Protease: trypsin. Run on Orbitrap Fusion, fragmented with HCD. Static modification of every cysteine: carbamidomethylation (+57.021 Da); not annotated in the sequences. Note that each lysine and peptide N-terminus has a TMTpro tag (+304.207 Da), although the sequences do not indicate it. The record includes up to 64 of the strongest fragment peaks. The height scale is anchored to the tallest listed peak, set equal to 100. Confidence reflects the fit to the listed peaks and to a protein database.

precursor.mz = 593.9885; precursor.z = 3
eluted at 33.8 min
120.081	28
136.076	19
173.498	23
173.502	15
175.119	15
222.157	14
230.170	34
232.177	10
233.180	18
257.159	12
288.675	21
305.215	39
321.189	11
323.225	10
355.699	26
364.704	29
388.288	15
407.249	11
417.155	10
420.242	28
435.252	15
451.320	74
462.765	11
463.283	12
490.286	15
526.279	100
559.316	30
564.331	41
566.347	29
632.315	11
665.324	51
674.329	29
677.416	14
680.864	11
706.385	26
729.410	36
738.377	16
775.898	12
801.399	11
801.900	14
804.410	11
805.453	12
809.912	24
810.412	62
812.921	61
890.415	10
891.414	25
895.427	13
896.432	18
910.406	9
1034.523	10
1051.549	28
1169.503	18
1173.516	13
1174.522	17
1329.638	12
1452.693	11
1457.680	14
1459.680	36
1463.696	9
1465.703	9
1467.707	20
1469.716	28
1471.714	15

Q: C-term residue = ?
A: Residue: lysine (K).

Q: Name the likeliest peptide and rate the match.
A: DRFVNDYDK
Match confidence: 99%
Other possibilities: none in contention

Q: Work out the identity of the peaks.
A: {"120.081": "F immonium", "136.076": "Y immonium", "288.675": "b2(2+)", "305.215": "cleaved tag", "420.242": "b1", "451.320": "y1", "526.279": "b6(2+)", "559.316": "b2-NH3", "566.347": "y2", "665.324": "b8(2+)", "680.864": "y8(2+)", "706.385": "b3-NH3", "729.410": "y3", "805.453": "b4-NH3", "1034.523": "b6-NH3", "1051.549": "b6", "1329.638": "b8"}

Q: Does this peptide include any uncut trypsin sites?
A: Missed cleavage count: 1; located after R2.

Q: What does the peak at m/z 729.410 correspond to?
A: Assignment for m/z 729.410: y3, i.e. the last 3 residues (YDK), charge 1+.